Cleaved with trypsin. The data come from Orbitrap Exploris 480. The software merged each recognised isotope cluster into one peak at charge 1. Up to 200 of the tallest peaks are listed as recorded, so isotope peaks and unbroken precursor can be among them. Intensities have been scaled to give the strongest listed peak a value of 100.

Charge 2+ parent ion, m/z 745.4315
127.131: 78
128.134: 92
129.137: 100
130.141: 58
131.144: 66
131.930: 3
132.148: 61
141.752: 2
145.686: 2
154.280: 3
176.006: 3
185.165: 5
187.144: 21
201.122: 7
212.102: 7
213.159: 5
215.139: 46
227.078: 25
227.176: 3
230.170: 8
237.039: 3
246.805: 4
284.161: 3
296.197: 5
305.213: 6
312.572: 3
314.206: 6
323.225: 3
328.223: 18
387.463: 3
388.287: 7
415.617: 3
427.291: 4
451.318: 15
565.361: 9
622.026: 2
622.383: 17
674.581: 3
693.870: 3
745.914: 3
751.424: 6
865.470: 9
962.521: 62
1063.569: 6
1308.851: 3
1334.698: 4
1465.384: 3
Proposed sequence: TLLVTPNEGNK(tmtpro)
P(correct): 99%
Close rivals: none found
Mods: a TMTpro tag on K11
Formula: C59[13C]7H113N15[15N]2O21
Calculated monoisotopic mass: 1488.8472 Da
Error: +0.8 ppm
Intensity explained: 88%
Bond coverage: 9 of 10
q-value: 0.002
Observed mass: 1488.848 Da
Residues the ladder does not order: T1-L2
Fragment ions: 127.131 (tag reporter) | 128.134 (tag reporter) | 129.137 (tag reporter) | 130.141 (tag reporter) | 131.144 (tag reporter) | 132.148 (tag reporter) | 185.165 (int LV-28) | 187.144 (a2) | 201.122 (int VT) | 212.102 (int PN) | 213.159 (int LV) | 215.139 (b2) | 227.176 (int LL) | 296.197 (int LVT-18) | 305.213 (tag ion) | 314.206 (int LVT) | 328.223 (b3) | 427.291 (b4) | 451.318 (y1) | 565.361 (y2) | 622.383 (y3) | 751.424 (y4) | 865.470 (y5) | 962.521 (y6) | 1063.569 (y7)